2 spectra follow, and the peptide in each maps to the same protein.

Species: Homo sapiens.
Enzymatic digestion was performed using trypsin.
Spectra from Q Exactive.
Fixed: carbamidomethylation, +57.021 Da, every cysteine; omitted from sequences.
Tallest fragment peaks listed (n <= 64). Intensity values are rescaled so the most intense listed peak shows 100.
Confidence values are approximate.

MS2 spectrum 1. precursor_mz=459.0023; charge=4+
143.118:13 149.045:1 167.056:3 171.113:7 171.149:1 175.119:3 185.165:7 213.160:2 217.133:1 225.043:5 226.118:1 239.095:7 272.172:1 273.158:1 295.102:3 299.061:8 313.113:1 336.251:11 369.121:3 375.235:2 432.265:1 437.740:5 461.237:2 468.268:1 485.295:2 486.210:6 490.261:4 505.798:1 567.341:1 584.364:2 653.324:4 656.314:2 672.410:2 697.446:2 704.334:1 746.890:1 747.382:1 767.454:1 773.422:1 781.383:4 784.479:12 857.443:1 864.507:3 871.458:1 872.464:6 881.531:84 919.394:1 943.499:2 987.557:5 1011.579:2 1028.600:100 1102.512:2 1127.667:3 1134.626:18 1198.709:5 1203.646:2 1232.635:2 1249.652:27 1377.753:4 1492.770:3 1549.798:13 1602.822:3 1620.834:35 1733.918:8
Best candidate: VLAGDKN[+0.9840]FITAEELRR (0.98)
Ion assignments:
- 175.12: y1
- 185.17: a2
- 213.16: b2
- 437.74: y7^2+
- 746.89: y12^2+
- 773.42: y6
- 857.44: y7-NH3
- 987.56: y8
- 1134.63: y9
- 1232.64: y10-NH3
- 1249.65: y10
- 1377.75: y11
- 1492.77: y12
- 1549.80: y13
- 1602.82: y14-H2O
- 1620.83: y14
- 1733.92: y15

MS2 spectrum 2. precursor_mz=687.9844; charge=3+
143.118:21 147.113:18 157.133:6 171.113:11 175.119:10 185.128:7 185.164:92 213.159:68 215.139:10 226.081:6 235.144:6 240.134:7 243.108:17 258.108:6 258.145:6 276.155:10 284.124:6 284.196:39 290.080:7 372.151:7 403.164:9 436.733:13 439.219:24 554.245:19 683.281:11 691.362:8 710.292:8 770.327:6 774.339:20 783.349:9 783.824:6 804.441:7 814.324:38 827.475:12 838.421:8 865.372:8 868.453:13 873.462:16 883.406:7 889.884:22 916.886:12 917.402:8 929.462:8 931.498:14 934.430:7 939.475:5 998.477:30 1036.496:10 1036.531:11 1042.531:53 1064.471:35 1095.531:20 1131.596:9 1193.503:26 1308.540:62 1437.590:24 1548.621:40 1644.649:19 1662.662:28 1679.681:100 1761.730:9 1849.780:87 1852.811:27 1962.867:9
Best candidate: VLAVNQEN[+0.9840]EHLMEDYEK (0.98)
Ion assignments:
- 143.12: internal AV-CO
- 147.11: y1
- 157.13: internal LA-CO
- 171.11: internal AV
- 185.13: internal LA
- 185.16: a2
- 213.16: b2
- 243.11: internal NQ
- 258.11: internal QE
- 258.15: y2-H2O
- 276.16: y2
- 284.20: b3
- 372.15: internal NQE
- 439.22: y3
- 554.25: y4
- 683.28: y5
- 710.29: y11-H2O^2+
- 814.32: y6
- 889.88: y14^2+
- 916.89: y15-NH3^2+
- 998.48: b9
- 1064.47: y8
- 1193.50: y9
- 1308.54: y10
- 1437.59: y11
- 1548.62: y12-NH3
- 1662.66: y13-NH3
- 1679.68: y13
- 1761.73: y14-NH3
- 1849.78: y15
- 1962.87: y16

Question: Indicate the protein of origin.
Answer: Alpha-actinin-4 (ACTN4, O43707).

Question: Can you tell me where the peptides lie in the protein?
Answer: VLAVNQENEHLMEDYEK (284-300), VLAGDKNFITAEELRR (854-869).

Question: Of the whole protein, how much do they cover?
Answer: In residues: 33 of 911, or 4%.